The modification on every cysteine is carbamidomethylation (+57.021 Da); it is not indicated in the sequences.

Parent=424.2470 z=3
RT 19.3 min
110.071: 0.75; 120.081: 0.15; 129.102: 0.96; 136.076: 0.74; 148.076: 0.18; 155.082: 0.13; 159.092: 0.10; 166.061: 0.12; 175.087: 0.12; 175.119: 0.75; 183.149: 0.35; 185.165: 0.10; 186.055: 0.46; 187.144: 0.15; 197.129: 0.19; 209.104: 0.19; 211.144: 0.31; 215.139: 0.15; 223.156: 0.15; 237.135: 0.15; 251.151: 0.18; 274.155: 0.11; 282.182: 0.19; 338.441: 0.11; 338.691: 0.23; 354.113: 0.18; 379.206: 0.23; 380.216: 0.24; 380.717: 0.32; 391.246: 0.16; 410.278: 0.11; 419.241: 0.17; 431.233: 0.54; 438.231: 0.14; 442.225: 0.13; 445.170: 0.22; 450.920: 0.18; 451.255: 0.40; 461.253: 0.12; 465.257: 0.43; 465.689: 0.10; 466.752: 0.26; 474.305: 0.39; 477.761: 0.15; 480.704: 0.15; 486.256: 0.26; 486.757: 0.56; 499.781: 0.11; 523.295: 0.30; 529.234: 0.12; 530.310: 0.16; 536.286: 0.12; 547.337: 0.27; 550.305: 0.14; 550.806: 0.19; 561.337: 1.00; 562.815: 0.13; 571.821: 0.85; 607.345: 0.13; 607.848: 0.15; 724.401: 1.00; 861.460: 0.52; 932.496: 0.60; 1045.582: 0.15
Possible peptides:
* KPLAHYSSLVR | confident
Mods: none
Chemical formula: C58H95N17O15
Error: -0.1 ppm
Share of listed intensity explained: 54%
Backbone bonds with an ion: 8 of 10
Taxon: Homo sapiens
Neutral mass: 1269.719 Da
Order not shown by the fragments: S8-V10
Matched peaks: 110.071 H immonium, 136.076 Y immonium, 175.119 y1+, 183.149 int. PL-CO, 197.129 b4-NH3++, 209.104 int. AH, 211.144 int. PL, 282.182 int. PLA, 410.278 b4+, 419.241 int. PLAH, 431.233 y7++, 466.752 y8++, 474.305 y4+, 523.295 y9++, 530.310 b5-NH3+, 547.337 b5+, 561.337 y5+, 562.815 y10-H2O++, 571.821 y10++, 724.401 y6+, 861.460 y7+, 932.496 y8+, 1045.582 y9+

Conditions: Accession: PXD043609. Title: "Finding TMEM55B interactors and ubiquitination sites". Sampled organism(s): Homo sapiens. Conditions of this sample: strain: U2OS; material: cells; genotype: overexpression of TMEM55B-GFP; extract: GFP immunoprecipitation, gel bands. The digest was prepared with trypsin. Tandem mass spectra were obtained on Orbitrap Fusion Lumos by means of HCD fragmentation.